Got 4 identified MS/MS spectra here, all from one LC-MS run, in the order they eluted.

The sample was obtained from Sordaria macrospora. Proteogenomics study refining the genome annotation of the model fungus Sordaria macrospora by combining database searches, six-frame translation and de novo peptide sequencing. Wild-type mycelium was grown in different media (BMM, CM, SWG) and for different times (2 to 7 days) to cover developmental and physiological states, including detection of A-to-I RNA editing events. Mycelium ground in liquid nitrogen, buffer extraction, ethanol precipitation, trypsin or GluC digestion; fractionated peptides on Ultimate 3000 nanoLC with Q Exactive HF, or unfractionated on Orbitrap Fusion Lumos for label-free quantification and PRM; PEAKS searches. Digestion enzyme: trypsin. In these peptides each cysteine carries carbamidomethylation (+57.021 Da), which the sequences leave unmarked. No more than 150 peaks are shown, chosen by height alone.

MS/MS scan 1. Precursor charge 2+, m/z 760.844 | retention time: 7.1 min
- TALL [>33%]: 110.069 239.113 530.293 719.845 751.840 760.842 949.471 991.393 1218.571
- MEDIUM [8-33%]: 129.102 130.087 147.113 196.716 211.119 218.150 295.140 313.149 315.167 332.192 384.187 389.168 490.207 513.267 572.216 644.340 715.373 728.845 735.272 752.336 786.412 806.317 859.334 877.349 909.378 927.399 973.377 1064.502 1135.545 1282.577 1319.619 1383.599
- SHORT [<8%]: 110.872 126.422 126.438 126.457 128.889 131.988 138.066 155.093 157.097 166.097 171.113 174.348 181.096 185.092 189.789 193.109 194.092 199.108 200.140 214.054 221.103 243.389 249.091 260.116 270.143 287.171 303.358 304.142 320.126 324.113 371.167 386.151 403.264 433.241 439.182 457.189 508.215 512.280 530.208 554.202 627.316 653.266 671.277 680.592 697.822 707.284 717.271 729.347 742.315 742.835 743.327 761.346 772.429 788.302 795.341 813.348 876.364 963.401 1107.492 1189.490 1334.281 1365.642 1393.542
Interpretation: HTM(ox)ADYAANPTNAK
ID confidence: 0.99
Theoretical neutral mass: 1519.6725 Da
Share of listed intensity explained: 85%
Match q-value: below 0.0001
Protein's organism: Sordaria macrospora
Neutral mass: 1519.673 Da
Order not shown by the fragments: none
Assigned peaks: 110.07: H immonium, 129.10: y1-H2O, 130.09: y1-NH3, 147.11: y1, 171.11: PT-CO internal, 181.10: PT-H2O internal, 199.11: PT internal, 200.14: y2-H2O, 211.12: a2, 218.15: y2, 221.10: b2-H2O, 239.11: b2, 249.09: TM(ox) internal, 295.14: NPT-H2O internal, 313.15: NPT internal, 315.17: y3-NH3, 320.13: TM(ox)A internal, 332.19: y3, 384.19: ANPT internal, 386.15: b3, 433.24: y4, 439.18: b8++, 457.19: b4, 508.22: b5-CH4SO, 512.28: y5-H2O, 513.27: y5-NH3, 530.29: y5, 554.20: b5-H2O, 572.22: b5, 627.32: y6-NH3, 644.34: y6, 671.28: b6-CH4SO, 707.28: a6, 715.37: y7, 717.27: b6-H2O, 728.85: precursor-CH4SO++, 729.35: precursor-CH4SO++ M+1, 735.27: b6, 742.32: b7-CH4SO, 751.84: precursor-H2O++, 752.34: precursor-H2O++ M+1, 760.84: precursor++, 761.35: precursor++ M+1, 786.41: y8, 788.30: b7-H2O, 806.32: b7, 813.35: b8-CH4SO, 859.33: b8-H2O, 877.35: b8, 927.40: b9-CH4SO, 949.47: y9, 963.40: a9, 973.38: b9-H2O, 991.39: b9, 1064.50: y10, 1135.55: y11, 1189.49: b11, 1218.57: y12-CH4SO, 1282.58: y12, 1319.62: y13-CH4SO, 1383.60: y13

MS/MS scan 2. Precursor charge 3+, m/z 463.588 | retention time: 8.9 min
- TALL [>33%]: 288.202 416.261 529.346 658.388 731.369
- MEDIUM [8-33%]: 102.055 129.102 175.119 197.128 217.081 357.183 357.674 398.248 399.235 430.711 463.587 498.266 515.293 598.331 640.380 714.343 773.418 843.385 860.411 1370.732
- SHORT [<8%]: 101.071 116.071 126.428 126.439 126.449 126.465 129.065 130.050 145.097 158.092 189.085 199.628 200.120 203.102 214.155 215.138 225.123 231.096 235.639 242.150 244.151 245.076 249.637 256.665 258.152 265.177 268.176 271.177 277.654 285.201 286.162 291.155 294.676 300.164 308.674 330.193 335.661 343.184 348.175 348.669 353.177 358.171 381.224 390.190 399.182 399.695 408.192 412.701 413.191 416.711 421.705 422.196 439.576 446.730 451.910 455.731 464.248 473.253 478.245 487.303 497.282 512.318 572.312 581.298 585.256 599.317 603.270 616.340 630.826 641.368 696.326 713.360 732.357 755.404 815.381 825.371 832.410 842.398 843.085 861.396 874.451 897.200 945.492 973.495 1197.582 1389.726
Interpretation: KRTETDELQIR
ID confidence: 0.99
Theoretical neutral mass: 1387.7419 Da
Share of listed intensity explained: 81%
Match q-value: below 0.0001
Protein's organism: Sordaria macrospora
Neutral mass: 1387.742 Da
Order not shown by the fragments: T3-E4
Assigned peaks: 101.07: Q immonium, 102.06: E immonium, 158.09: y1-NH3, 175.12: y1, 189.09: TD-CO internal, 200.12: y3-NH3++, 203.10: TE-CO internal, 214.16: LQ-CO internal, 217.08: TD internal, 231.10: TE internal, 242.15: LQ internal, 245.08: DE internal, 249.64: b4-NH3++, 256.67: y4-NH3++, 258.15: b4++, 265.18: y4++, 268.18: b2-NH3, 271.18: y2-NH3, 285.20: b2, 288.20: y2, 300.16: b5-NH3++, 308.67: b5++, 357.18: b6-H2O++, 357.67: b6-NH3++, 398.25: y3-H2O, 399.24: y3-NH3, 416.26: y3, 421.71: b7-H2O++, 422.20: b7-NH3++, 430.71: b7++, 463.59: precursor+++, 478.25: b8-H2O++, 497.28: b4-H2O, 498.27: b4-NH3, 512.32: y4-NH3, 515.29: b4, 529.35: y4, 598.33: b5-H2O, 599.32: b5-NH3, 616.34: b5, 630.83: y10++, 640.38: y5-H2O, 641.37: y5-NH3, 658.39: y5, 713.36: b6-H2O, 714.34: b6-NH3, 731.37: b6, 755.40: y6-H2O, 773.42: y6, 842.40: b7-H2O, 843.39: b7-NH3, 860.41: b7, 973.50: b8

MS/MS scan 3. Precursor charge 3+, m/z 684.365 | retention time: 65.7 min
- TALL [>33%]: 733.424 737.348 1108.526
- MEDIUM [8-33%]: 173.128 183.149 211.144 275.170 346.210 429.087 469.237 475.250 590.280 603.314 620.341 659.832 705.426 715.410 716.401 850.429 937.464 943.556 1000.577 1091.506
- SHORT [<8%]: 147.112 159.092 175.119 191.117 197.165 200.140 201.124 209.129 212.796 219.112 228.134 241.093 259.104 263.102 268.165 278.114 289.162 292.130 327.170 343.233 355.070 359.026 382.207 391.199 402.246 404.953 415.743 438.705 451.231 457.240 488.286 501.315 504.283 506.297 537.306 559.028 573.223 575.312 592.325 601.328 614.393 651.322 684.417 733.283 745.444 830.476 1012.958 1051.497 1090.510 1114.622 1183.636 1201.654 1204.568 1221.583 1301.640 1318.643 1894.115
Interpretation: KTLYNIPIGNSLFDEAGAK
ID confidence: 0.99
Theoretical neutral mass: 2050.0735 Da
Share of listed intensity explained: 85%
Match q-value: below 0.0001
Protein's organism: Sordaria macrospora
Neutral mass: 2050.073 Da
Order not shown by the fragments: K1-L3, G17-A18
Assigned peaks: 147.11: y1, 183.15: IP-CO internal, 200.14: y2-H2O, 201.12: y2-NH3, 211.14: IP internal, 228.13: NI internal, 241.09: GNS-H2O internal, 259.10: GNS internal, 263.10: FD internal, 268.17: PIG internal, 275.17: y3, 278.11: YN internal, 343.23: b3, 346.21: y4, 382.21: PIGN internal, 391.20: LYN internal, 415.74: b7++, 457.24: y5-H2O, 469.24: y9++, 475.25: y5, 488.29: b4-H2O, 504.28: LYNI internal, 506.30: b4, 590.28: y6, 592.33: b11-H2O++, 601.33: b11++, 603.31: b5-NH3, 620.34: b5, 651.32: y13-NH3++, 659.83: y13++, 705.43: a6, 715.41: b6-H2O, 716.40: b6-NH3, 733.42: b6, 737.35: y7, 830.48: b7, 850.43: y8, 937.46: y9, 943.56: b8, 1000.58: b9, 1051.50: y10, 1090.51: y11-H2O, 1091.51: y11-NH3, 1108.53: y11, 1114.62: b10, 1183.64: b11-H2O, 1201.65: b11, 1204.57: y12-NH3, 1301.64: y13-NH3, 1318.64: y13

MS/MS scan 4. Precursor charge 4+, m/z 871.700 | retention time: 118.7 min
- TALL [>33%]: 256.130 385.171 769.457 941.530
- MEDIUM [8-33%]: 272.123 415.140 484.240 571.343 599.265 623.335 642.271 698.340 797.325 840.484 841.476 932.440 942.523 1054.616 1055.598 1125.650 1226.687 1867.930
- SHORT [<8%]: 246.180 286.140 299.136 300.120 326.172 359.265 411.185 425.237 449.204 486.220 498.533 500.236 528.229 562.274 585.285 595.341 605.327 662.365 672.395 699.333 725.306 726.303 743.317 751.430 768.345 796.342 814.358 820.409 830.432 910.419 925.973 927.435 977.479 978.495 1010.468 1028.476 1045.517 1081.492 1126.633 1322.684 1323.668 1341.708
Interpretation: (ac)-AAAEVDVAYLSTQVGVPDSDLNTALTAPTPDLVK
ID confidence: 0.99
Theoretical neutral mass: 3482.7668 Da
Share of listed intensity explained: 77%
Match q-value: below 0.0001
Protein's organism: Sordaria macrospora
Neutral mass: 3482.771 Da
Order not shown by the fragments: A1-A3, A8-Y9, S11-V16, P17-N22, P30-D31, V33-K34
Assigned peaks: 246.18: y2, 256.13: b3, 272.12: AAE internal, 286.14: DVA internal, 300.12: PDS internal, 326.17: PDL internal, 359.27: y3, 385.17: b4, 411.19: PTPD internal, 425.24: PDLV internal, 449.20: DVAY internal, 484.24: b5, 528.23: PDSDL internal, 571.34: y5, 599.27: b6, 623.34: PTPDLV internal, 642.27: PDSDLN internal, 662.37: y13-NH3++, 672.40: y6, 698.34: b7, 751.43: y7-H2O, 769.46: y7, 840.48: y8, 925.97: y18-NH3++, 932.44: b9, 941.53: y9, 1045.52: b10, 1054.62: y10, 1125.65: y11, 1226.69: y12, 1867.93: y18